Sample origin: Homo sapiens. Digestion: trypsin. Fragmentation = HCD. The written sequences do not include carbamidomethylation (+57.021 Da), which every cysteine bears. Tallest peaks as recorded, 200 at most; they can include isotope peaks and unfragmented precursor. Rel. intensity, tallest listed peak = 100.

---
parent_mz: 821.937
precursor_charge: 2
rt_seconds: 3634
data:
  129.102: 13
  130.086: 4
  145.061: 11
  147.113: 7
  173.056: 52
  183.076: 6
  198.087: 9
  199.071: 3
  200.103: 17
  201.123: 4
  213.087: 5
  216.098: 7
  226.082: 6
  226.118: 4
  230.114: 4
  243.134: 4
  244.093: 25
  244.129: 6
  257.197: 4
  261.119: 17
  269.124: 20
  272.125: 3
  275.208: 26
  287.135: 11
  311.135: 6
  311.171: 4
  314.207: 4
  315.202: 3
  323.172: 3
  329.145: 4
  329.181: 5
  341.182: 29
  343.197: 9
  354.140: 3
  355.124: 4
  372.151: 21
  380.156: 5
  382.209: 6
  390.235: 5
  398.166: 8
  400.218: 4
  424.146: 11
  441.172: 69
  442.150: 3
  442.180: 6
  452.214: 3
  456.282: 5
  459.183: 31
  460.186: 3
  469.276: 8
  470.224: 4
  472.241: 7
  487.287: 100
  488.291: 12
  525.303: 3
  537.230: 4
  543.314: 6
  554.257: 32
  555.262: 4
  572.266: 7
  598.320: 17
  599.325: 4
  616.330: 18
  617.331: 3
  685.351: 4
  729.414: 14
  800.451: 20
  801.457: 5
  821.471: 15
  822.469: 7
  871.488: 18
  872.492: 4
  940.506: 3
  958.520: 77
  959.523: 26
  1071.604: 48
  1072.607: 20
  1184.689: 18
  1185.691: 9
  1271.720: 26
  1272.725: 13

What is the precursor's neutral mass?
Neutral mass = 2 × (m/z − 1.00728) = 1641.859 Da.

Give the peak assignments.
129.102 y1-H2O, 130.086 y1-NH3, 145.061 a1, 147.113 y1, 173.056 b1, 200.103 internal-AQ, 201.123 internal-SL, 213.087 internal-PD, 216.098 a2, 226.082 b2-H2O, 230.114 internal-SAA, 243.134 internal-IE, 244.093 b2, 244.129 internal-DK, 257.197 y2-H2O, 269.124 internal-AQS-H2O, 275.208 y2, 287.135 internal-AQS, 311.171 internal-QSL-H2O, 314.207 internal-SLI, 329.181 internal-QSL, 341.182 internal-PDK, 343.197 internal-ISAA, 354.140 b3-H2O, 355.124 b3-NH3, 372.151 b3, 390.235 y3, 400.218 internal-AQSL, 441.172 b4-H2O, 442.180 b4-H2O isotope, 459.183 b4, 460.186 b4 isotope, 469.276 y4-H2O, 470.224 internal-EPDK, 487.287 y4, 488.291 y4 isotope, 554.257 b5-H2O, 555.262 b5-H2O isotope, 572.266 b5, 598.320 y5-H2O, 599.325 y5-H2O isotope, 616.330 y5, 617.331 y5 isotope, 685.351 b6, 729.414 y6, 800.451 y7, 801.457 y7 isotope, 871.488 y8, 872.492 y8 isotope, 940.506 y9-H2O, 958.520 y9, 959.523 y9 isotope, 1071.604 y10, 1072.607 y10 isotope, 1184.689 y11, 1185.691 y11 isotope, 1271.720 y12, 1272.725 y12 isotope

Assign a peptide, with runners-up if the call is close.
(carb)-EAQSLISAAIEPDKK (99%)

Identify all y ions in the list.
y1, y2, y3, y4, y5, y6, y7, y8, y9, y10, y11 and y12.

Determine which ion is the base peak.
The peak at m/z 487.287 is assigned to y4, which represents the last 4 residues (PDKK), charge 1+.

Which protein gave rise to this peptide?
Serine/arginine-rich splicing factor 11 (SRSF11, Q05519), residues 228 to 242.

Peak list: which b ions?
b1, b2, b3, b4, b5 and b6.